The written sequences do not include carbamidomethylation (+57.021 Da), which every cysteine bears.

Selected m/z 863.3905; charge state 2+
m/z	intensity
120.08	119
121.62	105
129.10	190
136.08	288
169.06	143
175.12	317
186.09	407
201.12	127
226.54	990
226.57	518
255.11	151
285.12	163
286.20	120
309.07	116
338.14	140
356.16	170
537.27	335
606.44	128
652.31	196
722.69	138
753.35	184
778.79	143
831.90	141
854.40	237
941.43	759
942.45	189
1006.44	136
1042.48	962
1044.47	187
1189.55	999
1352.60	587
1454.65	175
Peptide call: ANSTYFTSTTDYAGAR (confidence 99%)
Chemical formula: C74H108N20O28; Precursor error: +1.3 ppm; Explained intensity: 59%; Backbone bonds with an ion: 9 of 15; Residues whose order the peaks leave open: A1-N2, S3-T4, T10-D11, Y12-A15
Peak assignments: 175.12 [y1 +R], 537.27 [y5], 753.35 [y7 +TD], 854.40 [y8 +T], 941.43 [y9 +S], 1042.48 [y10 +T], 1189.55 [y11 +F], 1352.60 [y12 +Y], 186.09 [b2 +AN], 169.06 [b2-NH3], 255.11 [b3-H2O], 356.16 [b4-H2O], 120.08 [imm F], 136.08 [imm Y]

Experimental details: Experimental condition: material: tomb wall material. Protease: trypsin. Instrument of acquisition: Orbitrap Exploris 480.